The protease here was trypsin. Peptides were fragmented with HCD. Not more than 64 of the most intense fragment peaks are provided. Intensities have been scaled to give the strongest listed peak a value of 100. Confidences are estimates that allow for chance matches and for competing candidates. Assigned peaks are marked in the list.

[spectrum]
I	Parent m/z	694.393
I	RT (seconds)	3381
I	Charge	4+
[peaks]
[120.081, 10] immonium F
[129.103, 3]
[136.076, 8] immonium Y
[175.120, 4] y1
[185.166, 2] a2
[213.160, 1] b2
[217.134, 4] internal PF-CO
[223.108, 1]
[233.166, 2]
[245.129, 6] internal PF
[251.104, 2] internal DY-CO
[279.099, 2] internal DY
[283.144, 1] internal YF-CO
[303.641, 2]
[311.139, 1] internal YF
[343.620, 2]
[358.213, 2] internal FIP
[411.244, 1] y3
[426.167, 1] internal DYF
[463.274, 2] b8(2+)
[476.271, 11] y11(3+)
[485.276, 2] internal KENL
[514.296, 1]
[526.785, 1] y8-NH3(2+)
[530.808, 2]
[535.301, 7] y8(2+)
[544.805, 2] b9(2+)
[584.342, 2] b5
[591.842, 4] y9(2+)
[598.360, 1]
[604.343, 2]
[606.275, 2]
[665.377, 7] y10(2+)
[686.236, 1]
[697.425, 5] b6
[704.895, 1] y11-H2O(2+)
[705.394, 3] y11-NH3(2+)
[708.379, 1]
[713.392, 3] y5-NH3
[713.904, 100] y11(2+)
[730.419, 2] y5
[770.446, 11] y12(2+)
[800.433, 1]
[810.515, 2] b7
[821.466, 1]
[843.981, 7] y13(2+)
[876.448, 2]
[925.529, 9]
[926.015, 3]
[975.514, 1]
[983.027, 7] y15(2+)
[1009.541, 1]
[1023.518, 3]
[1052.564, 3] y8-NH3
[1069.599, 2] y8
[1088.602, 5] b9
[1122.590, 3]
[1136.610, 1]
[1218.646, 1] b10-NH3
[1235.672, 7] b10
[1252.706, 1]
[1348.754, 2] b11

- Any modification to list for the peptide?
  No modification to report.

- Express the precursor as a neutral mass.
  Computed: 2773.543 Da. Method: (m/z − 1.00728) × 4.

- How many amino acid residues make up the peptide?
  A total of 22 residues.

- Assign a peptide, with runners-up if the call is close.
  LVKENLIDYFIPFLPLEYRHVR - 99%

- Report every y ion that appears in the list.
  y1, y3, y5, y8, y9, y10, y11, y12, y13 and y15.

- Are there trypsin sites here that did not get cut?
  2 found, after K3 and R19.